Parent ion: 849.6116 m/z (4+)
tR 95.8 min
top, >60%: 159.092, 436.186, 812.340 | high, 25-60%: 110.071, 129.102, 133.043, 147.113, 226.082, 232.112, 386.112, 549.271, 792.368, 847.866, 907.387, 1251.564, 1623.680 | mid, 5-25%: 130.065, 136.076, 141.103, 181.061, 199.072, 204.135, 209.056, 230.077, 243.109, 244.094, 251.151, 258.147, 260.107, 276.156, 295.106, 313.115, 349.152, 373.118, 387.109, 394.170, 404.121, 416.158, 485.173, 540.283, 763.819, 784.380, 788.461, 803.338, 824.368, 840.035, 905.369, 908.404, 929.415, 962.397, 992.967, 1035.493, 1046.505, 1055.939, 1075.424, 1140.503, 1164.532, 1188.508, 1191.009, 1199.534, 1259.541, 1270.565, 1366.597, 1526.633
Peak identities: y1 147.113 | y2 276.156 | y3 436.186 | y4 549.271 | y6 792.368 | y7 907.387 | y8 1035.493 | y9 1164.532 | y10 1251.564 | y11 1366.597 | y12 1526.633 | y12++ 763.819 | y13 1623.680 | y13++ 812.340 | y14++ 847.866 | y15++ 905.369 | y16++ 962.397 | y19++ 1140.503 | y20++ 1191.009 | y21++ 1259.541 | y21+++ 840.035 | b2 244.094 | b3 404.121 | y1-H2O 129.102 | y2-H2O 258.147 | y13-H2O++ 803.338 | b2-H2O 226.082 | b3-H2O 386.112 | b4-H2O 485.173 | int ND 230.077 | int C(+57.02)V-CO 232.112 | int LH 251.151 | int C(+57.02)V 260.107 | int PC(+57.02)D 373.118 | int WND 416.158 | Imm-H 110.071 | Imm-C(cam) 133.043 | Imm-W 159.092
Assignment: ENC(+57.02)VMMLHTGLWNDAPC(+57.02)DSEKDGWIC(+57.02)EK
Match probability: 99%
Next best: none found
Modified residues: carbamidomethylation on C3, carbamidomethylation on C17 and carbamidomethylation on C26
Calculated mass: 3394.4185 Da
Mass error: -0.4 ppm
Cleavages seen: 20 of 27
Observed mass: 3394.417 Da

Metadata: The sample was taken from Homo sapiens. Protease for the digest: trypsin. Fragmentation by HCD.